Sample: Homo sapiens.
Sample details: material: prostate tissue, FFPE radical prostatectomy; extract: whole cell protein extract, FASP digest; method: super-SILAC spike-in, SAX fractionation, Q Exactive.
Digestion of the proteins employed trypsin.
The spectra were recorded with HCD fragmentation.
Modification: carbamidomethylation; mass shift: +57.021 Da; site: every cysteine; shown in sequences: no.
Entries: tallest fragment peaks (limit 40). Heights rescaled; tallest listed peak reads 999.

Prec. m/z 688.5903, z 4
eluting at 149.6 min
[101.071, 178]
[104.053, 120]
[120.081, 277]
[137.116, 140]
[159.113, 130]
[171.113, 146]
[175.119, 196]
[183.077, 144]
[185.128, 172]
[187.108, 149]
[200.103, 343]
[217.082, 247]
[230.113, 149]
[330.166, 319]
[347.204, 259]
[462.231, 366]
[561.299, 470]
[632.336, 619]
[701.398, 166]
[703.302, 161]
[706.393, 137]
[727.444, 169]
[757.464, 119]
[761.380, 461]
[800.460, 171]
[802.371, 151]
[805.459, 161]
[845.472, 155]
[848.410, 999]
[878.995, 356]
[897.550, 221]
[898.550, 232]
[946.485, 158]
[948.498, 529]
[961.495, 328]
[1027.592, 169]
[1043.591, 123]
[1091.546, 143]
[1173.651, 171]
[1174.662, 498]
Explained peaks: [(175.119, "y1 +R"), (347.204, "y3 +AT"), (462.231, "y4 +D"), (561.299, "y5 +V"), (632.336, "y6 +A"), (761.380, "y7 +E"), (848.410, "y8 +S"), (961.495, "y9 +L"), (187.108, "b2 +VS"), (703.302, "b7"), (802.371, "b8 +V"), (159.113, "a2"), (171.113, "int(VA)"), (200.103, "int(AQ)"), (217.082, "int(DT)"), (230.113, "int(TQ)"), (330.166, "int(LSE)"), (101.071, "imm(Q)"), (104.053, "imm(M)")]
Possible sequences:
1. VSGAQEMVSSAKDTVATQLSEAVDATR [very likely]
Explained intensity: 57%
Backbone bonds with an ion: 11 of 26
Neutral mass: 2750.332 Da